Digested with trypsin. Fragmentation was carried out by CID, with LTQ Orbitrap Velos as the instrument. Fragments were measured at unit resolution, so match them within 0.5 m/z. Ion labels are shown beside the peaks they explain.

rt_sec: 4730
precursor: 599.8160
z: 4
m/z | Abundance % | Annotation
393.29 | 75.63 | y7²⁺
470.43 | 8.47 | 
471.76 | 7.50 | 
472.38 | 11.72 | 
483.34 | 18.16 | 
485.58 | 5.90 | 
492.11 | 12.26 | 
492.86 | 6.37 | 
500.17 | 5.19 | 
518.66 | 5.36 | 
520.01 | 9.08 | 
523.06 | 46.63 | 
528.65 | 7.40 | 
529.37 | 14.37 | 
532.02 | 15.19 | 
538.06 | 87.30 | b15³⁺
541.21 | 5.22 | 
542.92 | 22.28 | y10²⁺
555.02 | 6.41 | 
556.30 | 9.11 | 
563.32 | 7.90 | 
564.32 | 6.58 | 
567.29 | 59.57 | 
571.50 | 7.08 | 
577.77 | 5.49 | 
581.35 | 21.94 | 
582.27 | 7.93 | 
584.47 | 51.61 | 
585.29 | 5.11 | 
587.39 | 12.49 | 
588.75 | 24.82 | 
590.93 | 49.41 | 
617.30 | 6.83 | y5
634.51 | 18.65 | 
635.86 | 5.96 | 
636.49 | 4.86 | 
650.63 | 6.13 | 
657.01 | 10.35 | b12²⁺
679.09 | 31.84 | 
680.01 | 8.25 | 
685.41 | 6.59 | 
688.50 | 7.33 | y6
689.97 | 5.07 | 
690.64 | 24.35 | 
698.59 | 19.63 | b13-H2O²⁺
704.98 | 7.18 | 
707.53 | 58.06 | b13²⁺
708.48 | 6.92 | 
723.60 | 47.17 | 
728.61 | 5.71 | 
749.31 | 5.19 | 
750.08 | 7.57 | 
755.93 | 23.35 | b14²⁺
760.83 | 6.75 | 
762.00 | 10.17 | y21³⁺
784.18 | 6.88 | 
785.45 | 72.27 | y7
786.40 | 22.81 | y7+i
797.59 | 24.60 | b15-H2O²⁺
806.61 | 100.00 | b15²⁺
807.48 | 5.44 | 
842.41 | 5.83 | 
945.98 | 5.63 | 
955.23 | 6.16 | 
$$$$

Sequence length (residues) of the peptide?
Residues: 22.

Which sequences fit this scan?
LPVYFHGRPGGMTPTPAEIVEK 99%

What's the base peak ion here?
m/z 806.61: b15²⁺, the first 15 residues (LPVYFHGRPGGMTPT), charge 2+.

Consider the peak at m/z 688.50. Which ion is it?
m/z: 688.50 | Ion: y6 | Description: the last 6 residues (AEIVEK), charge 1+

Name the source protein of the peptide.
Ferredoxin/flavodoxin oxidoreductase,alpha subunit (CD630_01160, Q18CK8), residues 323 to 344.